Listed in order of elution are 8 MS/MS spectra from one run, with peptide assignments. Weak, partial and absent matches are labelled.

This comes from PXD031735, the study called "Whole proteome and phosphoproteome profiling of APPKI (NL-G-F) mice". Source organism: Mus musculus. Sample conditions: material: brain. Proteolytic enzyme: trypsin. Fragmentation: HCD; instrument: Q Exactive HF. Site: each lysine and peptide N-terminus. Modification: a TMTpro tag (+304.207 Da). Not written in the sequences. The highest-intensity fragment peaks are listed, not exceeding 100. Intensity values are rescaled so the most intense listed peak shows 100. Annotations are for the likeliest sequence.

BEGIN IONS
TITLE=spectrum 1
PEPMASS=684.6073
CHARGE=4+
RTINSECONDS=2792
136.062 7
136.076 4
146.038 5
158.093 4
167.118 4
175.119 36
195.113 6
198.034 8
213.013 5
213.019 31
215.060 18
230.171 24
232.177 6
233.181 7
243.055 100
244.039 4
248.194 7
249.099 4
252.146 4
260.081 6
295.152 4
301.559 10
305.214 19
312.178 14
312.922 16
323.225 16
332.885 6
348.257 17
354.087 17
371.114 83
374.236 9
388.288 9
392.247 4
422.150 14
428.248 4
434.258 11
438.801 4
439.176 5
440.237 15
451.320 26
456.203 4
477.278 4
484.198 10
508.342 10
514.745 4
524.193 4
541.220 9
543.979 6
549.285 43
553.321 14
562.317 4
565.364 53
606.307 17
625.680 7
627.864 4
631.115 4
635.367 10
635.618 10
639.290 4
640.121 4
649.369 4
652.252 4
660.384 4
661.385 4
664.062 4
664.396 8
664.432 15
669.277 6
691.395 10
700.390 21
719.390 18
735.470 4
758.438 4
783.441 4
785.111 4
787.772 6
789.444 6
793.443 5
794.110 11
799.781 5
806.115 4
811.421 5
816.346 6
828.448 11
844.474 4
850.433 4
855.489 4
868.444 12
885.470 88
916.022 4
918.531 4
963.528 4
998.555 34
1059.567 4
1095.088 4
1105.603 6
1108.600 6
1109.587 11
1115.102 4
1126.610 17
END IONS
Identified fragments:
y1: 451.320
y2: 508.342
y3: 565.364
y4: 664.432
y5: 735.470
b1: 434.258
b2: 549.285
b3: 606.307
b4: 719.390
b6-H2O: 885.470
a4: 691.395
intact tag: 305.214
Proposed peptides:
1. EDGIPSRKS(ph)S(ph)SSAVGGK selected as M+1	15%
2. EDGIPSRKSS(ph)S(ph)SAVGGK selected as M+1	15%
3. EDGIPSRKS(ph)SS(ph)SAVGGK selected as M+1	10%
4. EDGIPSRKSS(ph)SS(ph)AVGGK selected as M+1	10%
The site of the modification is ambiguous.

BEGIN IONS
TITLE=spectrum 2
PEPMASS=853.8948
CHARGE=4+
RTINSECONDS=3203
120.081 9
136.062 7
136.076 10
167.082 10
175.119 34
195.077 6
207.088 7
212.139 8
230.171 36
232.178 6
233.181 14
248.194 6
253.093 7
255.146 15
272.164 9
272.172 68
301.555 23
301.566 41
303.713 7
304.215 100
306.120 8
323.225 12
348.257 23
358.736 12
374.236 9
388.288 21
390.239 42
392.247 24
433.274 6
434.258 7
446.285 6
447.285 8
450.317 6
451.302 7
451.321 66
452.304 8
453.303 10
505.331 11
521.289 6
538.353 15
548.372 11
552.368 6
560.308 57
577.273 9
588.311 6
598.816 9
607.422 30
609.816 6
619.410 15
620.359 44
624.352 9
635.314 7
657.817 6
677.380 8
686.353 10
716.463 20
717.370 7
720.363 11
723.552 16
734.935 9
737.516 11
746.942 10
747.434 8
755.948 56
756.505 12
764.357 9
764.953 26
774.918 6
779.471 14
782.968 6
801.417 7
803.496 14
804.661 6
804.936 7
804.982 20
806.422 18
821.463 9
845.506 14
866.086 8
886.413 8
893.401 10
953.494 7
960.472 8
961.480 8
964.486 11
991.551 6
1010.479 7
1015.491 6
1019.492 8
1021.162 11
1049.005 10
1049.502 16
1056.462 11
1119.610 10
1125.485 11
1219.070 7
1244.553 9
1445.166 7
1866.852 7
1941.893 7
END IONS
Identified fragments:
y1: 175.119
y2: 607.422
y2²⁺: 304.215
y4: 779.471
y4²⁺: 390.239
y6: 991.551
y8: 1119.610
y8²⁺: 560.308
y10²⁺: 686.353
b1: 392.247
b2: 505.331
b3: 620.359
b4: 677.380
b5: 806.422
b6: 953.494
b8²⁺: 598.816
b11-H3PO4²⁺: 717.370
imm. F: 120.081
Proposed peptides:
1. SLDGEFSRPAS(ph)VS(ph)ENHDAGPDGDKR selected as M+1	70%
2. SLDGEFS(ph)RPASVS(ph)ENHDAGPDGDKR selected as M+1	25%
The site of the modification is ambiguous.

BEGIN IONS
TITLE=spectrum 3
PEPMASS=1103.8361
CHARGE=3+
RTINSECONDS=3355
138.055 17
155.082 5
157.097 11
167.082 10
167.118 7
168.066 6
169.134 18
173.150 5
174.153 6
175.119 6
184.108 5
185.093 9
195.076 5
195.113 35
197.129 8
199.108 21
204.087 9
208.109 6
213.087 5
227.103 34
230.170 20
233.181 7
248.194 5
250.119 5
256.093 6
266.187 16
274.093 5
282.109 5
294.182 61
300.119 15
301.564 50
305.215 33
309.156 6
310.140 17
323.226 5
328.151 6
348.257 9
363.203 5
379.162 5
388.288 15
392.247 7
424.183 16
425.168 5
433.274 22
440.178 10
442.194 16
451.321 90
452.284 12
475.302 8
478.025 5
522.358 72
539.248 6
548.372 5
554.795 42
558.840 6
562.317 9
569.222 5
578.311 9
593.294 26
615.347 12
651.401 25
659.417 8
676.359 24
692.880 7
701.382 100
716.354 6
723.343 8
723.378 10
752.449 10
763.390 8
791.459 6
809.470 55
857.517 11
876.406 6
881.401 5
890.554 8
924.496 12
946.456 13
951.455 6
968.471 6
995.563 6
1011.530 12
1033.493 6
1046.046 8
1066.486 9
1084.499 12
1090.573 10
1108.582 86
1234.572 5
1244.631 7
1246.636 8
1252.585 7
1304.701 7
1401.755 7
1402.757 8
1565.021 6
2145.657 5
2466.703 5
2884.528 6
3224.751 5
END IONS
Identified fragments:
y1: 451.321
y2: 522.358
y3: 651.401
y4: 752.449
y5: 809.470
y6: 924.496
y7: 1011.530
y8: 1108.582
y8²⁺: 554.795
y10: 1304.701
y11: 1401.755
y11²⁺: 701.382
b1: 433.274
b2: 562.317
b3: 676.359
b4: 763.390
y5-H2O: 791.459
y8-H2O: 1090.573
b6-H3PO4: 946.456
b7-H3PO4: 1033.493
int. PS-CO: 157.097
int. PS-H2O: 167.082
int. PP-CO: 167.118
int. PV-CO: 169.134
int. PS: 185.093
int. PP: 195.113
int. PV: 197.129
int. PE-CO: 199.108
int. PE: 227.103
int. PSD-H2O: 282.109
int. PPV: 294.182
int. PSD: 300.119
int. NPP: 309.156
int. PET-H2O: 310.140
int. PET: 328.151
int. PETN: 442.194
int. PETNP: 539.248
int. PPVPSD: 593.294
intact tag: 305.215
y11+i: 1402.757
Proposed peptides:
1. QENSS(ph)NSS(ph)PAPETNPPVPSDGTEAK selected as M+1	65%
2. QENSSNS(ph)S(ph)PAPETNPPVPSDGTEAK selected as M+1	25%
The site of the modification is ambiguous.

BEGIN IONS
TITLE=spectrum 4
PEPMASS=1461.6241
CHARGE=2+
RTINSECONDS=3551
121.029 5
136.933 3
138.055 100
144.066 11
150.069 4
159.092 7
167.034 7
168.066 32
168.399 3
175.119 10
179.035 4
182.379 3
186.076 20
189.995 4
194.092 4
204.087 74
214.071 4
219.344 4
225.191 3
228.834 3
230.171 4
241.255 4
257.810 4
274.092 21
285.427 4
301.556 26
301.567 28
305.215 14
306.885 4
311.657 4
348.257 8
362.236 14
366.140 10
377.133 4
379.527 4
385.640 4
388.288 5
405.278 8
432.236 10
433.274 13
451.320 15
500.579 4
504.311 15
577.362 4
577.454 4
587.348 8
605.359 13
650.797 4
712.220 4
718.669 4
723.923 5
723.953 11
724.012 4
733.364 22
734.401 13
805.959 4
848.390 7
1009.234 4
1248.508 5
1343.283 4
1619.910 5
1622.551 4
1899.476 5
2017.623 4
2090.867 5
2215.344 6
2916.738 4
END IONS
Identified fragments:
y1: 175.119
y3: 432.236
y6: 733.364
y7: 848.390
b1: 362.236
b2: 433.274
b3: 504.311
b4: 605.359
b5: 734.401
b4-H2O: 587.348
a2: 405.278
a4: 577.362
imm. W: 159.092
intact tag: 305.215
Proposed peptides:
1. GAATEPSQEGS(ph)TEGEEEDATEAWR selected as M+1	35%
2. GAATEPS(ph)QEGSTEGEEEDATEAWR selected as M+1	30%
3. GAATEPSQEGST(ph)EGEEEDATEAWR selected as M+1	25%
The site of the modification is ambiguous.

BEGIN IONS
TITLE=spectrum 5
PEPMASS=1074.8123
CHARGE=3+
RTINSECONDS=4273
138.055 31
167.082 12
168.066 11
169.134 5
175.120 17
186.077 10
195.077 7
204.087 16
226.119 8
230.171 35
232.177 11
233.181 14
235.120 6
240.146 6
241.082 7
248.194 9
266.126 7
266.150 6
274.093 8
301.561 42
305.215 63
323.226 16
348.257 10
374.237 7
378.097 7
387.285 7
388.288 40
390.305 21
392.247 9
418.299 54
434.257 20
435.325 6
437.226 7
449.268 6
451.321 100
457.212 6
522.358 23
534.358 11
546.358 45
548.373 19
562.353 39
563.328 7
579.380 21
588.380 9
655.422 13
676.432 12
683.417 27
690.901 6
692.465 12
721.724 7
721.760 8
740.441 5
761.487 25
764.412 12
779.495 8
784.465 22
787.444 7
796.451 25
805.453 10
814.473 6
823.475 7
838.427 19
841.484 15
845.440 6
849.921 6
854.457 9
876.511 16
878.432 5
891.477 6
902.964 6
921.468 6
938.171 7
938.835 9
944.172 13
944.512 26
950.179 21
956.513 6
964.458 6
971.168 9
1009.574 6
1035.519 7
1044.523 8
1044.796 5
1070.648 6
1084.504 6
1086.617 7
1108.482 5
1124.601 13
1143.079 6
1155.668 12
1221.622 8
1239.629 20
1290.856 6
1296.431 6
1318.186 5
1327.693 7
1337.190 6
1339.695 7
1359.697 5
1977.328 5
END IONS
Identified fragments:
y1: 451.321
y2: 579.380
y3: 692.465
b1: 418.299
b2: 546.358
b3: 683.417
b4: 784.465
b5: 841.484
b7: 1009.574
b8: 1124.601
b9: 1239.629
y2-NH3: 562.353
y4-H3PO4: 761.487
y5-H3PO4: 876.511
b5-H2O: 823.475
b9-H2O: 1221.622
a1: 390.305
a3: 655.422
int. GPA: 226.119
intact tag: 305.215
Proposed peptides:
1. LQHTGPADDGAT(ph)RS(ph)PS(ph)IDS(ph)IQK	90%
Molecular formula: C111[13C]14H210N32[15N]4O54P4 | Intensity explained: 39%

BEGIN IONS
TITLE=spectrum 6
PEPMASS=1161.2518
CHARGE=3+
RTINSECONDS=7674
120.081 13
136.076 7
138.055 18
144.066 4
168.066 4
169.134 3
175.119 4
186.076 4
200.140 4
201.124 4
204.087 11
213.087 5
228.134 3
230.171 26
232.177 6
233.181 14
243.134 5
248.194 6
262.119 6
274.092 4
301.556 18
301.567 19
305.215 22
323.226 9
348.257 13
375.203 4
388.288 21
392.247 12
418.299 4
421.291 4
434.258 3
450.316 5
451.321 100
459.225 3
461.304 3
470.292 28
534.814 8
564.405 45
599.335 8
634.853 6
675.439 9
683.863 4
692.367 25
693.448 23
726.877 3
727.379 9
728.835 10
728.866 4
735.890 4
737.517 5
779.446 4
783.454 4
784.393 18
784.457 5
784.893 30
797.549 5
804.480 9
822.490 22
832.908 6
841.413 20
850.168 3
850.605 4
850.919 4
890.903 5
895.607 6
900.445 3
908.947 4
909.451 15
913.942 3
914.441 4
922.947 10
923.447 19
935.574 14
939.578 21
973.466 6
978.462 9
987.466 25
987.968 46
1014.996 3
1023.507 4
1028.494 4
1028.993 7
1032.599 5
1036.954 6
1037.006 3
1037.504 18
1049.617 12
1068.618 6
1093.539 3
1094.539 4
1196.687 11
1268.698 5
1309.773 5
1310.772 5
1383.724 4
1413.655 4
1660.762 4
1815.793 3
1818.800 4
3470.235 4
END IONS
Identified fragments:
y1: 451.321
y2: 564.405
y3: 693.448
y4: 822.490
y5: 935.574
y6: 1049.617
y7: 1196.687
y8: 1309.773
b1: 392.247
b3: 939.578
b3²⁺: 470.292
b4: 1068.618
b4²⁺: 534.814
b5²⁺: 599.335
b6: 1268.698
b6²⁺: 634.853
b7: 1383.724
b7²⁺: 692.367
y3-H2O: 675.439
y4-H2O: 804.480
y6-NH3: 1032.599
b8-H3PO4²⁺: 726.877
b9-H3PO4²⁺: 784.393
b10-H3PO4²⁺: 841.413
b11-H3PO4²⁺: 922.947
b12-H3PO4²⁺: 987.466
b13-H3PO4²⁺: 1037.006
b14-H3PO4²⁺: 1093.539
int. NL-CO: 200.140
int. NL: 228.134
int. LE: 243.134
int. FN: 262.119
int. LFN: 375.203
imm. F: 120.081
imm. Y: 136.076
intact tag: 305.215
b8-H3PO4²⁺+i: 727.379
b9-H3PO4²⁺+i: 784.893
b11-H3PO4²⁺+i: 923.447
b12-H3PO4²⁺+i: 987.968
b13-H3PO4²⁺+i: 1037.504
y8+i: 1310.772
Proposed peptides:
1. SKDEEADS(ph)DNYEVLFNLEELK selected as M+2	90%
Molecular formula: C131[13C]21H239N28[15N]6O55P | Intensity explained: 63%

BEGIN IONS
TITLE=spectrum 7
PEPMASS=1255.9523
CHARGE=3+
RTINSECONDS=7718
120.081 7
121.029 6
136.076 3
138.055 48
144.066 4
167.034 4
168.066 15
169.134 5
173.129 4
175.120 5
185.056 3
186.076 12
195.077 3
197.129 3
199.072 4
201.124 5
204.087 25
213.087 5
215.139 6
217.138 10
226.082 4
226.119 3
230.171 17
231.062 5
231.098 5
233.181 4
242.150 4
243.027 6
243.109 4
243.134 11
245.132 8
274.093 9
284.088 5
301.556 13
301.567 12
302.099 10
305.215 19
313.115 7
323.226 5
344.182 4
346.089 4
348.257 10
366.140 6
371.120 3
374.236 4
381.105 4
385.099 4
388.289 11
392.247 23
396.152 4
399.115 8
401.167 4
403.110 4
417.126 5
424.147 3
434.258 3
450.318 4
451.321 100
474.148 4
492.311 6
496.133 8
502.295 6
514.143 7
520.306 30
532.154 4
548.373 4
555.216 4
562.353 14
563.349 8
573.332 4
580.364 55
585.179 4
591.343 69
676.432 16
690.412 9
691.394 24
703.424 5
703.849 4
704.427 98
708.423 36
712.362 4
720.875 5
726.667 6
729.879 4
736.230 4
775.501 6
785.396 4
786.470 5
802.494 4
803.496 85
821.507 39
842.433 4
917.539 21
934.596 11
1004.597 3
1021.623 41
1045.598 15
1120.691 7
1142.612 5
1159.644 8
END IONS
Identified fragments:
y1: 451.321
y2: 580.364
y3: 708.423
y4: 821.507
y5: 934.596
y6: 1021.623
y7: 1120.691
b1: 392.247
b2: 520.306
b3: 591.343
b4: 704.427
b5: 803.496
b6: 917.539
b7: 1045.598
b8: 1159.644
y2-H2O: 562.353
y3-H2O: 690.412
y3-NH3: 691.394
y6-NH3: 1004.597
b2-H2O: 502.295
b3-H2O: 573.332
b5-NH3: 786.470
b8-NH3: 1142.612
a2: 492.311
a3: 563.349
a4: 676.432
a5: 775.501
int. SL-CO: 173.129
int. SL: 201.124
int. ET-H2O: 213.087
int. EL-CO: 215.139
int. LM-CO: 217.138
int. DD: 231.062
int. ET: 231.098
int. LQ: 242.150
int. NQ: 243.109
int. EL: 243.134
int. LM: 245.132
int. EGD-H2O: 284.088
int. EGD: 302.099
int. TEL: 344.182
int. DDD: 346.089
int. DDAV: 401.167
int. GDDD: 403.110
int. EGDD: 417.126
intact tag: 305.215
Proposed peptides:
1. SQAIVNQNS(ph)ETELMLEGDDDAVSLLQEK selected as M+1	75%
2. SQAIVNQNSET(ph)ELMLEGDDDAVSLLQEK selected as M+1	20%
The site of the modification is ambiguous.

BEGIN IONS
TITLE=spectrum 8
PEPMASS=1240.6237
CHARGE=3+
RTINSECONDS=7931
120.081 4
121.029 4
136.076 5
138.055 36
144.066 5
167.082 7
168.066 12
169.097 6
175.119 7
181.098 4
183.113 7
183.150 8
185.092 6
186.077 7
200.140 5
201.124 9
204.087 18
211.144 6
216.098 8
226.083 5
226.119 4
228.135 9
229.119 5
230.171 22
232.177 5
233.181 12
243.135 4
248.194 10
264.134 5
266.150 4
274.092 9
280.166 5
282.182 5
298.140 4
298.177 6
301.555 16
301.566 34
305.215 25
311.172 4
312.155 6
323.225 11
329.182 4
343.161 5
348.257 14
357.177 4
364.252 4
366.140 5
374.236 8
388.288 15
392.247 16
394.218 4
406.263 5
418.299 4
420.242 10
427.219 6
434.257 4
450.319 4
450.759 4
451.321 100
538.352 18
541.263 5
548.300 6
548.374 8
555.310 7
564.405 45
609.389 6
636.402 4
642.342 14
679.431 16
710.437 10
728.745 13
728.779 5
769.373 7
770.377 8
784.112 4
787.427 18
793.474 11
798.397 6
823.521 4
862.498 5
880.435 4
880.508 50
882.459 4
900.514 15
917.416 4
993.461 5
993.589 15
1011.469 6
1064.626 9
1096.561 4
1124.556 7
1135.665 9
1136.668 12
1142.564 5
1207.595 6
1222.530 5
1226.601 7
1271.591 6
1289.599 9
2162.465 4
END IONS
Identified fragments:
y1: 451.321
y2: 564.405
y3: 679.431
y4: 793.474
y5: 880.508
y6: 993.589
y7: 1064.626
y8: 1135.665
b1: 392.247
b2: 555.310
b3: 642.342
y5-H2O: 862.498
b5-H2O: 798.397
b9-H3PO4: 1142.564
b9-H2O: 1222.530
b10-H3PO4: 1289.599
a1: 364.252
int. PSL-H2O: 280.166
int. PSL: 298.177
int. LSQ-H2O: 311.172
int. LSQ: 329.182
int. NLD: 343.161
int. LEN: 357.177
int. PSLE: 427.219
int. PSLEN: 541.263
imm. Y: 136.076
intact tag: 305.215
y8+i: 1136.668
Proposed peptides:
1. SYSSSS(ph)GSLM(ox)PSLENLDLSQVAAISNDLK selected as M+2	30%
2. SYSSS(ph)SGSLM(ox)PSLENLDLSQVAAISNDLK selected as M+2	25%
3. SYSS(ph)SSGSLM(ox)PSLENLDLSQVAAISNDLK selected as M+2	25%
4. SYSSSSGS(ph)LM(ox)PSLENLDLSQVAAISNDLK selected as M+2	5%
The site of the modification is ambiguous.